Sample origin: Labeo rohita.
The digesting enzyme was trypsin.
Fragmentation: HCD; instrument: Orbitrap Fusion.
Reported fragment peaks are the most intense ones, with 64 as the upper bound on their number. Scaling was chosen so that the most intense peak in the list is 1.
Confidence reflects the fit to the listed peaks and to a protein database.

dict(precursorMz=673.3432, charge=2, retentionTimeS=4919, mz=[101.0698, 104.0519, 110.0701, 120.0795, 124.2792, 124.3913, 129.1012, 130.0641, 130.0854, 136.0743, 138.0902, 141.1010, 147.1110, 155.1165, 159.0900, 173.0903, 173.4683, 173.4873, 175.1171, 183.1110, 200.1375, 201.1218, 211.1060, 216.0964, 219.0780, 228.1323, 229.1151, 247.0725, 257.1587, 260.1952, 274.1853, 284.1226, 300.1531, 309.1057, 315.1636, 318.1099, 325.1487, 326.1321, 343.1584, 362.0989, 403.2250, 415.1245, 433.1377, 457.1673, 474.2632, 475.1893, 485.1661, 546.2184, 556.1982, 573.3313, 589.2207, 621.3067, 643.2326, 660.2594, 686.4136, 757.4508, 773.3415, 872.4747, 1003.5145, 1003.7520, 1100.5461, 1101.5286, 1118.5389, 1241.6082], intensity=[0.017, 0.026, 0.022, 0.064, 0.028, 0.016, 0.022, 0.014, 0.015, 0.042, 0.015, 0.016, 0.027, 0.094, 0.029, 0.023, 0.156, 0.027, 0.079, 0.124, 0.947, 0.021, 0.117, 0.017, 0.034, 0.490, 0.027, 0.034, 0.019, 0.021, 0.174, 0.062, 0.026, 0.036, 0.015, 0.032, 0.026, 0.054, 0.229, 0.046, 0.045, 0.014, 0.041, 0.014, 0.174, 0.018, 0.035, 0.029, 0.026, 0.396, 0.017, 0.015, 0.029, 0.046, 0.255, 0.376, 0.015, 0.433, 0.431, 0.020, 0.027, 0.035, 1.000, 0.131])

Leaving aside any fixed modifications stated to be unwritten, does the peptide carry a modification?
Nope.

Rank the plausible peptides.
NLDMDAIVAEVR
P(correct): 99%

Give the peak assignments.
y10 at 1118.54, a2 at 200.14, b2 at 228.13, y8 at 872.47, y9 at 1003.51, y5 at 573.33, y7 at 757.45, y6 at 686.41, b3 at 343.16, y2 at 274.19, y4 at 474.26, b2-17 at 211.11, y1 at 175.12, b3-17 at 326.13, int(DMD) at 362.10, b6 at 660.26, y3 at 403.23, int(DMDA) at 433.14, int(DM-28) at 219.08, int(DM) at 247.07, int(MDA) at 318.11, b6-17 at 643.23, int(LD) at 229.12, imm(M) at 104.05, int(DAI) at 300.15, b3-18 at 325.15, int(LD-28) at 201.12, y2-17 at 257.16, b5 at 589.22, a3 at 315.16, b7 at 773.34, b4-17 at 457.17

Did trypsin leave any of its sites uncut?
No missed cleavages.

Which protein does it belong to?
Intermediate filament protein ON3 (H4Q32_015946, A0ABQ8LH71), residues 330 to 341; number of other genes with the same peptide: 6.

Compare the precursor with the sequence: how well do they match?
Calculated m/z 673.3427 implies an error of +0.8 ppm.

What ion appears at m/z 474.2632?
At m/z 474.2632: y4, corresponding to the last 4 residues (AEVR), charge 1+.